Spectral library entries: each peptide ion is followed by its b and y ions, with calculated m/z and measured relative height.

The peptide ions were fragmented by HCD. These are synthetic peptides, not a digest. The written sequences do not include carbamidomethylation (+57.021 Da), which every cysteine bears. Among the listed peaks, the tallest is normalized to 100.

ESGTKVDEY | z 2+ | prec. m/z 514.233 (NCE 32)
182.081 100.0 y1
217.082 11.0 b2
503.246 2.0 b5
602.314 5.0 b6
653.314 14.0 y5
717.341 11.0 b7
754.362 2.0 y6
811.383 18.0 y7
846.384 6.0 b8
898.415 8.0 y8

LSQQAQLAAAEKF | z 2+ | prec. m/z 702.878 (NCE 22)
166.086 5.0 y1
201.123 13.0 b2
294.181 62.0 y2
329.182 22.0 b3
423.224 33.0 y3
439.243 1.0 y8++
457.241 39.0 b4
494.261 66.0 y4
528.278 34.0 b5
538.790 4.0 y10++
565.298 69.0 y5
602.820 100.0 y11++
620.338 13.0 b12++
636.335 60.0 y6
646.336 39.0 y12++
656.336 26.0 b6
749.419 41.0 y7
769.420 25.0 b7
840.457 32.0 b8
877.478 57.0 y8
911.495 33.0 b9
948.515 73.0 y9
982.532 20.0 b10
1076.573 53.0 y10
1111.574 35.0 b11
1204.632 9.0 y11
1291.664 7.0 y12

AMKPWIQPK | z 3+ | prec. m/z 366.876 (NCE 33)
147.113 29.0 y1
203.085 4.0 b2
244.166 100.0 y2
331.180 1.0 b3
336.197 3.0 y5++
372.224 19.0 y3
384.724 62.0 y6++
428.233 14.0 b4
448.771 12.0 y7++
485.308 35.0 y4
614.312 5.0 b5
671.388 34.0 y5
768.440 78.0 y6
896.535 1.0 y7

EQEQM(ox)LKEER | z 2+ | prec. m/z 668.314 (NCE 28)
175.119 40.0 y1
258.108 36.0 b2
304.162 100.0 y2
387.151 16.0 b3
433.204 59.0 y3
475.242 23.0 y7++
539.763 45.0 y8++
561.299 38.0 y4
603.793 43.0 y9++
674.383 36.0 y5
821.419 34.0 y6
949.477 39.0 y7
1032.467 37.0 b8
1078.520 60.0 y8
1161.509 8.0 b9

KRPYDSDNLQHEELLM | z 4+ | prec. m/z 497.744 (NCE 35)
150.058 100.0 y1
263.142 8.0 y2
285.203 5.0 b2
330.677 5.0 b5++
374.193 2.0 b6++
431.706 7.0 b7++
452.221 4.0 b11+++
488.728 7.0 b8++
495.236 16.0 b12+++
538.250 26.0 b13+++
545.270 4.0 b9++
575.945 2.0 b14+++
609.299 7.0 b10++
660.346 7.0 b5
677.829 15.0 b11++
742.350 26.0 b12++
747.378 2.0 b6
806.871 80.0 b13++
862.405 4.0 b7
863.413 23.0 b14++
976.448 1.0 b8
1089.532 3.0 b9
1217.591 6.0 b10

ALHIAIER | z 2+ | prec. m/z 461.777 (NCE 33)
175.119 28.0 y1
185.128 6.0 b2
322.187 52.0 b3
369.716 75.0 y6++
417.246 11.0 y3
426.259 4.0 y7++
435.271 6.0 b4
488.283 100.0 y4
506.309 3.0 b5
601.367 99.0 y5
738.426 30.0 y6
851.510 1.0 y7

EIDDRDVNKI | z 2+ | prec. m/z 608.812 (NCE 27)
132.102 6.8 y1
260.197 36.4 y2
358.161 6.8 b3
372.722 4.5 y6++
374.240 11.4 y3
430.235 20.5 y7++
473.188 6.8 b4
473.308 11.4 y4
543.265 61.4 b9++
544.291 15.9 y9++
744.316 27.3 b6
744.436 11.4 y6
843.384 65.9 b7
859.463 9.1 y7
957.427 100.0 b8
974.490 43.2 y8
1085.522 18.2 b9

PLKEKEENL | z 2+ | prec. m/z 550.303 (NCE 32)
132.102 9.0 y1
211.144 33.0 b2
246.145 11.0 y2
339.239 7.0 b3
363.213 3.0 b6++
427.735 10.0 b7++
445.235 14.0 y7++
468.282 10.0 b4
484.756 27.0 b8++
501.777 15.0 y8++
596.377 5.0 b5
632.325 13.0 y5
725.419 5.0 b6
761.368 26.0 y6
854.462 25.0 b7
889.463 100.0 y7
968.505 7.0 b8
1002.547 30.0 y8